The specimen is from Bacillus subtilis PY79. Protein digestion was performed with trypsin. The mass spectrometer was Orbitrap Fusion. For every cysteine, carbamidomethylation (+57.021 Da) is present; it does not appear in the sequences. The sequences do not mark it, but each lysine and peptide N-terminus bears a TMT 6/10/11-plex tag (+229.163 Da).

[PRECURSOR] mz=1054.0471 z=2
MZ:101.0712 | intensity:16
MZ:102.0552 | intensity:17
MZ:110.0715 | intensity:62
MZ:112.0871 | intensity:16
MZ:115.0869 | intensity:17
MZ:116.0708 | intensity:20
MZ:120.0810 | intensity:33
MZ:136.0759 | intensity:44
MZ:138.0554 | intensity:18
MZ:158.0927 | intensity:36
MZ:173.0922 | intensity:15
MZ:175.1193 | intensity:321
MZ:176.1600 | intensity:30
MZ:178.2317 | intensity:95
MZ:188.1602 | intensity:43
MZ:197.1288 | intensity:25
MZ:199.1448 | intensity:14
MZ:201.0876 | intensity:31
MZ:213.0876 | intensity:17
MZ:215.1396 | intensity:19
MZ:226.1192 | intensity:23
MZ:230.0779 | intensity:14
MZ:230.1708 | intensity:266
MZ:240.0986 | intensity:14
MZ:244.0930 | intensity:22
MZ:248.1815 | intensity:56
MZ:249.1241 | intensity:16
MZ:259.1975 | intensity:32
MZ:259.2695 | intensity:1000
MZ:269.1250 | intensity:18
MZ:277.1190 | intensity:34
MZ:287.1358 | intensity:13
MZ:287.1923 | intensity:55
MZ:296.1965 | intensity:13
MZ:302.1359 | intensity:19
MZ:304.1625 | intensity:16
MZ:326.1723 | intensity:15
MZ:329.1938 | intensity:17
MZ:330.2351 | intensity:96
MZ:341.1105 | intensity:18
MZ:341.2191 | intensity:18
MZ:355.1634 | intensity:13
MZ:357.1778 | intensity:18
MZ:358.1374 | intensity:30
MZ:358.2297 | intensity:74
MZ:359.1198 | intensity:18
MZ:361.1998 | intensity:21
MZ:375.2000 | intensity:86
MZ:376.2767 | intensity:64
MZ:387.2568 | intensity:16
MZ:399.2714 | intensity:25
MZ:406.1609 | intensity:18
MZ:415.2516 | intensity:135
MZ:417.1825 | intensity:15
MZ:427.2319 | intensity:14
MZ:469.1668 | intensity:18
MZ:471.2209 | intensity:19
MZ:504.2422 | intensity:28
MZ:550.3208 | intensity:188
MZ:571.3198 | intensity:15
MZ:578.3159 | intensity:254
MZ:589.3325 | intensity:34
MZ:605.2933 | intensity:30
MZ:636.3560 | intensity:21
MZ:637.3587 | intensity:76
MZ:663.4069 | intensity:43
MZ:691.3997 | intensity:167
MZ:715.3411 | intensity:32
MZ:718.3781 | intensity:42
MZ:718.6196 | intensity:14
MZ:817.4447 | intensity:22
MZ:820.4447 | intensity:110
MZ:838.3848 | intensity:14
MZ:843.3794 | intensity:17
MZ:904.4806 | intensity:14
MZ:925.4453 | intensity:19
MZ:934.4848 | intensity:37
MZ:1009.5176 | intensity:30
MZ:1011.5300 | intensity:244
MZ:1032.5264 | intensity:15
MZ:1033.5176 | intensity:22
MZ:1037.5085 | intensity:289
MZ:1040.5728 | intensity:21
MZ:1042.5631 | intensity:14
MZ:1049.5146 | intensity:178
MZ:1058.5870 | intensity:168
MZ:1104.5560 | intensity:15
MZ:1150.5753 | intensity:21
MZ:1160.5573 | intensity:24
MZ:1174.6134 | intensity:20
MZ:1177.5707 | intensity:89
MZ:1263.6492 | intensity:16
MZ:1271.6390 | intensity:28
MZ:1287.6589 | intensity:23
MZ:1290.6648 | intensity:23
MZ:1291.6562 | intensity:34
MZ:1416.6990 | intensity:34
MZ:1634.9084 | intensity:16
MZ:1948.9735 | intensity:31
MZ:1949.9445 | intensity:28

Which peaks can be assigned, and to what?
y1 +R 175.1193, y2 +E 304.1625, y3 +A 375.2000, y4 +E 504.2422, y5 +T 605.2933, y6 +L 718.3781, y7 +V 817.4447, y9 +QL 1058.5870, y11 +ND 1287.6589, y12 +E 1416.6990, b1 +G 287.1923, b2 +A 358.2297, b3 +G 415.2516, b4 +Y 578.3159, b5 +I 691.3997, b6 +E 820.4447, b7 +N 934.4848, b8 +D 1049.5146, b9 +Q 1177.5707, b10 +L 1290.6648, y1-NH3 158.0927, y2-NH3 287.1358, y9-H2O 1040.5728, a1 259.1975, a2 330.2351, a3 387.2568, a4 550.3208, a5 663.4069, internal TEA 302.1359, internal END-H2O 341.1105, internal QLV 341.2191, internal IEN 357.1778, internal NDQ 358.1374, internal END 359.1198, internal NDQL 471.2209, Imm-Q 101.0712, Imm-E 102.0552, Imm-R-NH3 112.0871, Imm-Y 136.0759, cleaved tag 230.1708

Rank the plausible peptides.
1) GAGYIENDQLVLTEAER	very high

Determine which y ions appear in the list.
y1, y2, y3, y4, y5, y6, y7, y9, y11 and y12.